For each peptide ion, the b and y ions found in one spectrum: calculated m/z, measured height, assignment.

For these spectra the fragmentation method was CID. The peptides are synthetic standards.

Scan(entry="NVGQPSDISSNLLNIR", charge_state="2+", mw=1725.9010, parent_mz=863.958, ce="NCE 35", masses=[271.140,288.203,399.199,402.246,515.330,628.414,664.862,698.310,728.891,742.457,757.402,806.936,811.394,829.489,898.427,916.521,1029.605,1099.501,1144.632,1212.585,1231.664,1325.670,1328.717,1439.713,1513.797,1552.797], heights=[1,3,9,7,6,3,24,3,3,3,17,5,8,7,2,23,8,1,5,3,3,4,100,2,5,3], label=["b3+","y2+","b4+","y3+","y4+","y5+","y12++","b7+","y13++","y6+","y14++","y15++","b8+","y7+","b9+","y8+","y9+","b11+","y10+","b12+","y11+","b13+","y12+","b14+","y14+","b15+"])

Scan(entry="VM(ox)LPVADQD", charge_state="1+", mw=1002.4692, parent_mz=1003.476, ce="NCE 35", masses=[360.195,377.130,448.167,457.248,547.236,556.316,627.353,644.289,742.380,757.373,870.439,904.408], heights=[4,1,1,3,1,26,33,76,27,72,100,3], label=["b3+","y3+","y4+","b4+","y5+","b5+","b6+","y6+","b7+","y7+","b8+","y8+"])

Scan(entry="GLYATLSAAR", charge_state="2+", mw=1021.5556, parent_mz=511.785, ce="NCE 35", masses=[171.113,175.119,246.156,259.158,309.682,317.193,334.176,345.201,404.225,405.213,426.732,483.274,506.261,517.309,618.357,619.345,689.394,706.377,777.414,848.451,852.457], heights=[6,15,20,2,2,45,26,5,78,46,83,100,2,35,69,70,48,33,16,13,29], label=["b2+","y1+","y2+","y5++","y6++","y3+","b3+","y7++","y4+","b4+","y8++","y9++","b5+","y5+","y6+","b6+","y7+","b7+","b8+","b9+","y8+"])

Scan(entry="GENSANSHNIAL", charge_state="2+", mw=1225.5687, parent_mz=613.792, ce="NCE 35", masses=[203.139,301.114,388.146,459.183,512.726,520.760,548.244,567.325,573.226,654.357,768.400,797.317,839.437,911.360,926.469,1024.444,1040.512,1095.481], heights=[10,2,1,2,17,6,100,2,2,3,6,2,4,2,3,34,1,4], label=["y2+","b3+","b4+","b5+","b10++","y10++","b11++","y5+","b6+","y6+","y7+","b8+","y8+","b9+","y9+","b10+","y10+","b11+"])

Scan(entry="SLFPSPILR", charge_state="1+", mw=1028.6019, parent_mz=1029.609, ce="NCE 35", masses=[348.192,401.287,445.245,498.340,532.277,585.372,629.329,682.425,742.413,829.493,855.497,942.577], heights=[11,4,7,64,9,7,5,100,20,41,16,14], label=["b3+","y3+","b4+","y4+","b5+","y5+","b6+","y6+","b7+","y7+","b8+","y8+"])

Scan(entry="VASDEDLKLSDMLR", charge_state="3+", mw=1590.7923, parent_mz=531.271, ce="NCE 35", masses=[171.113,419.243,431.744,488.286,545.800,587.285,610.321,617.241,621.302,667.835,711.351,734.387,746.869], heights=[5,3,1,18,1,1,3,3,2,4,100,1,23], label=["b2+","y3+","y7++","y8++","y9++","b11++","y10++","b6+","y5+","y11++","y12++","y6+","y13++"])

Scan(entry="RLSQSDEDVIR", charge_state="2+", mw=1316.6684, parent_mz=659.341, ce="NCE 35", masses=[270.192,288.203,357.224,387.271,485.283,502.298,515.744,572.315,581.291,631.341,687.342,746.368,816.385,833.400,931.412,961.458,1030.480,1048.491,1143.564,1161.575], heights=[2,3,2,72,6,17,1,4,1,69,71,3,14,5,100,2,24,8,19,10], label=["b2+","y2+","b3+","y3+","b4+","y4+","b9++","b5+","y10++","y5+","b6+","y6+","b7+","y7+","b8+","y8+","b9+","y9+","b10+","y10+"])

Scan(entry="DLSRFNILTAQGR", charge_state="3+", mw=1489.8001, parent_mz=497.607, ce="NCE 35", masses=[216.122,229.118,232.140,266.646,323.188,360.199,367.185,379.730,423.727,431.236,436.751,472.251,480.269,510.285,530.793,532.284,566.311,588.336,619.320,630.341,631.852,645.368,658.852,688.394,733.363,758.452,846.447,959.531], heights=[1,6,4,9,13,15,6,2,36,29,2,6,83,2,29,100,5,1,3,12,18,22,2,4,10,1,29,5], label=["y4++","b2+","y2+","y5++","y6++","y3+","b6++","y7++","b7++","y4+","y8++","b4+","b8++","y9++","b9++","y5+","b10++","y10++","b5+","b11++","y11++","y6+","b12++","y12++","b6+","y7+","b7+","b8+"])

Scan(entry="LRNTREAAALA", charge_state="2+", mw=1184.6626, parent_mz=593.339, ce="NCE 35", masses=[203.139,270.192,274.176,321.196,384.235,385.717,421.236,456.754,458.746,485.283,492.273,536.797,545.293,548.815,641.384,701.394,802.442,916.485,983.538], heights=[9,11,1,9,6,41,13,20,1,6,81,11,6,100,6,6,14,44,4], label=["y2+","b2+","y3+","b5++","b3+","b6++","b7++","b8++","y9++","b4+","b9++","y10++","y6+","b10++","b5+","y7+","y8+","y9+","b9+"])

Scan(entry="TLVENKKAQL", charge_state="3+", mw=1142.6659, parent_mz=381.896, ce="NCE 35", masses=[215.139,351.219,415.740,442.764,465.274,521.816], heights=[10,4,2,1,100,7], label=["b2+","y6++","y7++","b8++","y8++","y9++"])

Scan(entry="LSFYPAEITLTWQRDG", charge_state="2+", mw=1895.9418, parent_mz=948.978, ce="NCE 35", masses=[347.167,475.226,511.255,661.305,679.345,693.854,762.353,808.388,848.920,853.949,875.437,892.436,911.462,921.472,976.485,1022.519,1089.569,1135.603,1218.611,1236.651,1289.648,1386.701,1422.730,1550.789], heights=[8,33,3,72,3,5,100,10,21,28,44,5,54,72,77,21,21,21,15,18,5,31,10,8], label=["y3+","y4+","b4+","y5+","b6+","y12++","y6+","b7+","y14++","b14++","y7+","y15++","b15++","b8+","y8+","b9+","y9+","b10+","y10+","b11+","y11+","y12+","b12+","b13+"])

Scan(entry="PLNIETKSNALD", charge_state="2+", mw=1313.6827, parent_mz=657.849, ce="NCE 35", masses=[211.144,247.129,318.166,324.172,325.187,374.695,398.732,432.209,438.271,439.217,442.248,495.759,499.269,519.241,534.788,552.780,567.314,591.330,609.322,647.336,668.361,748.384,796.456,877.426,883.488,990.510,997.531,1068.568,1104.553,1181.652,1217.637], heights=[9,4,2,2,32,3,4,4,25,6,3,3,50,5,24,2,27,100,9,11,24,38,10,50,5,19,8,22,38,1,3], label=["b2+","y2+","y3+","y6++","b3+","y7++","b7++","y4+","b4+","y8++","b8++","y9++","b9++","y5+","b10++","y10++","b5+","b11++","y11++","y6+","b6+","y7+","b7+","y8+","b8+","y9+","b9+","b10+","y10+","b11+","y11+"])

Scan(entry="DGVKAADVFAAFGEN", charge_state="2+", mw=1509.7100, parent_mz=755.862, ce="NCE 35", masses=[262.103,272.124,319.125,400.219,452.232,466.193,471.256,487.751,523.269,537.230,542.293,596.803,608.267,620.304,625.314,657.320,669.838,689.836,698.349,854.404,903.457,969.431,974.494,1040.468,1045.531,1111.505,1192.600,1239.600,1249.621,1378.664], heights=[2,2,14,3,3,47,3,15,25,32,18,32,33,3,25,13,3,59,7,8,52,9,50,3,100,4,56,3,10,3], label=["y2+","b3+","y3+","b4+","b9++","y4+","b5+","b10++","b11++","y5+","b6+","b12++","y6+","y12++","b13++","b7+","y13++","b14++","y14++","y8+","b9+","y9+","b10+","y10+","b11+","y11+","b12+","y12+","b13+","b14+"])

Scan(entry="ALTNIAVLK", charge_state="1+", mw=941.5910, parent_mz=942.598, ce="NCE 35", masses=[286.176,359.265,400.219,430.302,513.303,543.386,584.340,657.429,683.409,758.477,796.493,871.561], heights=[2,13,8,31,24,10,39,10,100,18,57,5], label=["b3+","y3+","b4+","y4+","b5+","y5+","b6+","y6+","b7+","y7+","b8+","y8+"])